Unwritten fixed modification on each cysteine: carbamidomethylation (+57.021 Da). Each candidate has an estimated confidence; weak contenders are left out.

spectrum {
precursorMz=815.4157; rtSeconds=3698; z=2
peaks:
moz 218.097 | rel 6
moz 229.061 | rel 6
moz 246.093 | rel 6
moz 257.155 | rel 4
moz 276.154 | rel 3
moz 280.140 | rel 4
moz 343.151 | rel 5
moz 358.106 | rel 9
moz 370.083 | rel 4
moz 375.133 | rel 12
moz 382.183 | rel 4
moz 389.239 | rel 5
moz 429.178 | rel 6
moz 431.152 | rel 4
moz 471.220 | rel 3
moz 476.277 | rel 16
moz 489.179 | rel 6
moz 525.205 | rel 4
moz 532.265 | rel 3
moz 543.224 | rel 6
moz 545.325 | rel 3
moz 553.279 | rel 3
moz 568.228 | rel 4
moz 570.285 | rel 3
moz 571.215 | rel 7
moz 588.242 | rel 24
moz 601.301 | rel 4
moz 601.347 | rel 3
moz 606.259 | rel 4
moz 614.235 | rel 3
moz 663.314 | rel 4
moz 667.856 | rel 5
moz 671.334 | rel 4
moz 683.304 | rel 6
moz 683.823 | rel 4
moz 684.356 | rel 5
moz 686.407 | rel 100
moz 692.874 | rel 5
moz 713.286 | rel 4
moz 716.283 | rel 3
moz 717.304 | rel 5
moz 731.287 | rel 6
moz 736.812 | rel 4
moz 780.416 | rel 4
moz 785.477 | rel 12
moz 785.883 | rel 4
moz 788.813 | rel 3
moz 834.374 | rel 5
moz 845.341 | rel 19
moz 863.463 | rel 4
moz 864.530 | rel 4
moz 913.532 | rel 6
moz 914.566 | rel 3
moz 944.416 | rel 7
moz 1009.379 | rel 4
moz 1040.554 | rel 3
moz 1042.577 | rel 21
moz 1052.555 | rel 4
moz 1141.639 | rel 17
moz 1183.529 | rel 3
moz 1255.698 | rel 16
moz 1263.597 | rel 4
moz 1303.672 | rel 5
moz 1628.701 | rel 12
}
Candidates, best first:
1. NMENVEQVPLSLEK - 0.99
Theoretical neutral mass: 1628.8080 Da; Mass error: +5.4 ppm; Explained intensity: 63%; Precursor neutral mass: 1628.817 Da; Order not fixed by the main ion series: N1-M2, P9-L10, E13-K14
Ion assignments: a2+ = 218.097 | b2-NH3+ = 229.061 | b2+ = 246.093 | y2+ = 276.154 | b3-NH3+ = 358.106 | b3+ = 375.133 | y3+ = 389.239 | internal NVEQ = 471.220 | y4+ = 476.277 | b4+ = 489.179 | b5-NH3+ = 571.215 | b5+ = 588.242 | y12-NH3++ = 684.356 | y6+ = 686.407 | y12++ = 692.874 | y7+ = 785.477 | b7+ = 845.341 | y8+ = 913.532 | b8+ = 944.416 | y9+ = 1042.577 | y10+ = 1141.639 | y11+ = 1255.698

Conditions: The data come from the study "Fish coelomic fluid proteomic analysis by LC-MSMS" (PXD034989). Proteolysis was carried out with trypsin. Acquired on timsTOF Pro.